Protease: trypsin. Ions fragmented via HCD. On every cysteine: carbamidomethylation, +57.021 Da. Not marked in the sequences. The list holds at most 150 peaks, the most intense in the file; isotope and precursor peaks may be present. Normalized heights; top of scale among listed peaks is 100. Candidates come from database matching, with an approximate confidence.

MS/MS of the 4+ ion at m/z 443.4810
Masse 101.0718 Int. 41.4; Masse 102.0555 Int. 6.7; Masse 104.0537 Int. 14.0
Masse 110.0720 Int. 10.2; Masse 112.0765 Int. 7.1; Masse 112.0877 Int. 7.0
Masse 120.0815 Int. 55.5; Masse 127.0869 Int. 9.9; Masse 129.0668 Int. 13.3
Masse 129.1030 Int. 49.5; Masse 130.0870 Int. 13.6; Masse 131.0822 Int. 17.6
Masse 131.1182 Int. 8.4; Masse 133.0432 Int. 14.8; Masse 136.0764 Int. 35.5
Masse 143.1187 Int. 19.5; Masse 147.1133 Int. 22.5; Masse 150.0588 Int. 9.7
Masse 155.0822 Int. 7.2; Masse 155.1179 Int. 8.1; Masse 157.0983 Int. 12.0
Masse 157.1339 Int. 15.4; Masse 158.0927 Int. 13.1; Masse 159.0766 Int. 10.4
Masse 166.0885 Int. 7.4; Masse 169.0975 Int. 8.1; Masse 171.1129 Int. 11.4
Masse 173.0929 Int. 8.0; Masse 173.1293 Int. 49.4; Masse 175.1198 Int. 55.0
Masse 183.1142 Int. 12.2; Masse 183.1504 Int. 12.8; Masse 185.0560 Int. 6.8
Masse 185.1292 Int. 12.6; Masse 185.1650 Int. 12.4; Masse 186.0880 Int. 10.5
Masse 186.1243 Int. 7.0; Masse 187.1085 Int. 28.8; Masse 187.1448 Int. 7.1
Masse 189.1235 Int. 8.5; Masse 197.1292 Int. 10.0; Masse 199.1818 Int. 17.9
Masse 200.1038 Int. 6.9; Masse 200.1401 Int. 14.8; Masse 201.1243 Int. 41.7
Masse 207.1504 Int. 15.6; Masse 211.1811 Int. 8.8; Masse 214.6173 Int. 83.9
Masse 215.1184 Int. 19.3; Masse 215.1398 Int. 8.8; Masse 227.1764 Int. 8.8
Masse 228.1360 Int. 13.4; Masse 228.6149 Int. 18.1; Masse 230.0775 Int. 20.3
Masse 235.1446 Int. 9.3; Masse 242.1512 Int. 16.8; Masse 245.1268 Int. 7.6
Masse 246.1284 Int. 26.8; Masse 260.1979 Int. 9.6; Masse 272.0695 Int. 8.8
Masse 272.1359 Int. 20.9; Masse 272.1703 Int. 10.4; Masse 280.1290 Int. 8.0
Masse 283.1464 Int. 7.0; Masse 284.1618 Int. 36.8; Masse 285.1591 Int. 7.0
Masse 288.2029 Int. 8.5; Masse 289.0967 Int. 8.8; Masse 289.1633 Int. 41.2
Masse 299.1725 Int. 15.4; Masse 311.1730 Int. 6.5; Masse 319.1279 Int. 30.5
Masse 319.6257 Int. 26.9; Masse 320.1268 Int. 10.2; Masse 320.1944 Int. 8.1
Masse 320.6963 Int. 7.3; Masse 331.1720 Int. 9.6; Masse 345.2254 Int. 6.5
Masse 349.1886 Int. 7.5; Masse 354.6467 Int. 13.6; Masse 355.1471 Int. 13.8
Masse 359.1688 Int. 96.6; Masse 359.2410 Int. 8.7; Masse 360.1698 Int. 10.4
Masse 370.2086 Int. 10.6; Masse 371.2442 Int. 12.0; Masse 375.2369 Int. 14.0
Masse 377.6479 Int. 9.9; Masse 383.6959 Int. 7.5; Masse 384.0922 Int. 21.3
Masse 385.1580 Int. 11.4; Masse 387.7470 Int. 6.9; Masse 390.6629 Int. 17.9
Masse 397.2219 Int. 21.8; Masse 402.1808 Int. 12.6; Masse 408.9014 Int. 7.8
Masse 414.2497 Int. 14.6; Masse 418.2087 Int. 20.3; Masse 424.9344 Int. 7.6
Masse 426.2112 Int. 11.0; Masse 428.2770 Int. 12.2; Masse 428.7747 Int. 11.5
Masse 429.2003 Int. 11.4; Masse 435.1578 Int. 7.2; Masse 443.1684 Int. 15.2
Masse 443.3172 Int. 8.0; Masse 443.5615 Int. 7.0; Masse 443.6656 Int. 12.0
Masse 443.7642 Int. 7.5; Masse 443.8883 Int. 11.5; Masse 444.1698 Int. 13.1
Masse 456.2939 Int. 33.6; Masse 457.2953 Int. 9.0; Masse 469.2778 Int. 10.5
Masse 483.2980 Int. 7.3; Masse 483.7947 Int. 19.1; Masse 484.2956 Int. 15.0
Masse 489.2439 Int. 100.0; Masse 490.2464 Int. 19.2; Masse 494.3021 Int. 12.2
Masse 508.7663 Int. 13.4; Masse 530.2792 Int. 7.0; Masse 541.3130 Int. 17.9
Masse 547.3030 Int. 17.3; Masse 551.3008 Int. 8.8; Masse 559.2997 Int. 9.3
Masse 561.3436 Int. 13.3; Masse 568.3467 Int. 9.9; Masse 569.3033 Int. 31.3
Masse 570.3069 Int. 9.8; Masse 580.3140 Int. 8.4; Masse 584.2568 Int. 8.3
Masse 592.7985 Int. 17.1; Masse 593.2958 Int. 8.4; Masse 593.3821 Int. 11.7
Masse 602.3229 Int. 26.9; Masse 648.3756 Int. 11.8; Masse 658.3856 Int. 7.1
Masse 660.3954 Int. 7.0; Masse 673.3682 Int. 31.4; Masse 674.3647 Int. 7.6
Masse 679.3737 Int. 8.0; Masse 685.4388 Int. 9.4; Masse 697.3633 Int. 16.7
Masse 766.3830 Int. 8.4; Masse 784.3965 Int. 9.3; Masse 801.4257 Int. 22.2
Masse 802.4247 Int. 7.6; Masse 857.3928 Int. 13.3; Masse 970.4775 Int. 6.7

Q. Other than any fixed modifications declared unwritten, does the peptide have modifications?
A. The answer is no.

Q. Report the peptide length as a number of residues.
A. A total of 15 residues.

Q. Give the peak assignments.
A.
m/z 175.1198: y1 +R
m/z 289.1633: y2 +N
m/z 418.2087: y3 +E
m/z 489.2439: y4 +A
m/z 245.1268: y4++
m/z 602.3229: y5 +I
m/z 673.3682: y6 +A
m/z 801.4257: y7 +Q
m/z 272.1359: b2 +RD
m/z 359.1688: b3 +S
m/z 228.6149: b4++ +P
m/z 569.3033: b5 +I
m/z 285.1591: b5++
m/z 697.3633: b6 +Q
m/z 349.1886: b6++
m/z 857.3928: b7 +C
m/z 429.2003: b7++
m/z 970.4775: b8 +I
m/z 158.0927: y1-NH3
m/z 784.3965: y7-NH3
m/z 592.7985: y10-H2O++
m/z 551.3008: b5-H2O
m/z 331.1720: a3
m/z 541.3130: a5
m/z 402.1808: int. IQC
m/z 101.0718: immonium Q
m/z 102.0555: immonium E
m/z 112.0877: immonium R-NH3
m/z 133.0432: immonium C(cam)
m/z 360.1698: b3 13C
m/z 490.2464: y4 13C
m/z 570.3069: b5 13C
m/z 593.2958: y10-H2O++ 13C
m/z 802.4247: y7 13C

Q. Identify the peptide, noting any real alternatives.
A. RDSPIQCIQAIAENR (99%)

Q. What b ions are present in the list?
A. b2, b3, b4, b5, b6, b7 and b8.

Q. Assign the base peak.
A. Identity of m/z 489.2439: y4 - the last 4 residues (AENR), charge 1+.

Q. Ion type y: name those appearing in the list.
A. y1, y2, y3, y4, y5, y6 and y7.